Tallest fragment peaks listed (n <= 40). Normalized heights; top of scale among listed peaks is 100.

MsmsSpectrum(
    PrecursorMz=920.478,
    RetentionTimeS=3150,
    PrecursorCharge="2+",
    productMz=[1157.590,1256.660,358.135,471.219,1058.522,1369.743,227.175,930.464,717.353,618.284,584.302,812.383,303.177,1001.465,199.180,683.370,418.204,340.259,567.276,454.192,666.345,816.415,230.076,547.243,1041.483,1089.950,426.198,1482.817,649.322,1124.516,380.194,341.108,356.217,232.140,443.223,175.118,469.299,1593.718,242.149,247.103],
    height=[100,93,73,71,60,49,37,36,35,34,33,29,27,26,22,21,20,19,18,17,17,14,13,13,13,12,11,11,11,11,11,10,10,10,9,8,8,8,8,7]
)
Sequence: DNQLLVVQNVVAEDAGR
Confidence: very strong, 99%
Mods: none; Intensity explained: 84%; Backbone bonds with an ion: 15 of 16; Protein's organism: Homo sapiens; Precursor neutral mass: 1838.941 Da; Order not fixed by the main ion series: D1-N2
Assigned peaks: y1 +R 175.12; y2 +G 232.14; y3 +A 303.18; y4 +D 418.20; y5 +E 547.24; y6 +A 618.28; y7 +V 717.35; y8 +V 816.42; y9 +N 930.46; y10 +Q 1058.52; y11 +V 1157.59; y12 +V 1256.66; y13 +L 1369.74; y14 +L 1482.82; b2 +DN 230.08; b3 +Q 358.14; b4 +L 471.22; b5 +L 584.30; b6 +V 683.37; y10-NH3 1041.48; b3-NH3 341.11; b4-NH3 454.19; b5-NH3 567.28; b6-NH3 666.35; a4 443.22; internal LL-CO 199.18; internal LL 227.18; internal QL 242.15

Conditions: Derived from Homo sapiens. Fragmented by HCD.